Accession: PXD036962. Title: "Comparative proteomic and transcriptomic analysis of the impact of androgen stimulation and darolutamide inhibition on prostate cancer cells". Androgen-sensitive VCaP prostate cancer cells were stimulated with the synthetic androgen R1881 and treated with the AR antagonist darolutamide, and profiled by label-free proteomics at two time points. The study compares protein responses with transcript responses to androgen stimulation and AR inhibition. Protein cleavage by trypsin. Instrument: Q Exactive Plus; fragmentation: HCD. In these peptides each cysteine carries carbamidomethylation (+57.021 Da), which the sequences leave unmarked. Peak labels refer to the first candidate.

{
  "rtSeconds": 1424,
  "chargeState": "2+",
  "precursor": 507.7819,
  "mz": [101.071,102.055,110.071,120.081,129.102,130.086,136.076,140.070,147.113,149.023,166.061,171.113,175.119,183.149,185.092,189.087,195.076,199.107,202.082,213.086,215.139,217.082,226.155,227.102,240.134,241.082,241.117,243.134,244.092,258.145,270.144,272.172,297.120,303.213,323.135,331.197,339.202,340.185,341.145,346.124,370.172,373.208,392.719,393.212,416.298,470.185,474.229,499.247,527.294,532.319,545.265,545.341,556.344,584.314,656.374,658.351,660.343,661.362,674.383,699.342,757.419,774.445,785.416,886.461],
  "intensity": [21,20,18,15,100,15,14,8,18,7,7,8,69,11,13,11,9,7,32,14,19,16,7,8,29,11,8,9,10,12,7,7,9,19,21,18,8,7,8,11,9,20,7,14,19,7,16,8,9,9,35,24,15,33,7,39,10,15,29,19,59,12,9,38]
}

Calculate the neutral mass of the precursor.
It is 1013.549 Da, since (m/z − 1.00728) × 2 gives that value.

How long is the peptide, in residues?
Residues: 9.

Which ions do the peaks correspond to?
175.12  y1
474.23  y4
545.27  y5
658.35  y6
757.42  y7
886.46  y8
258.15  b2
370.17  y3-NH3
240.13  b2-H2O
241.12  b2-NH3
339.20  b3-H2O
340.19  b3-NH3
102.06  Imm-E

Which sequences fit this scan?
KEVLASPDR
Confidence in the match: secure

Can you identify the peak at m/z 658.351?
m/z 658.351 = y6; the last 6 residues (LASPDR), charge 1+.

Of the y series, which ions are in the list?
y1, y4, y5, y6, y7 and y8.

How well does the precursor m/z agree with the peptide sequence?
m/z calculated: 507.7826. Resulting error: -1.3 ppm.

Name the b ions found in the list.
b2.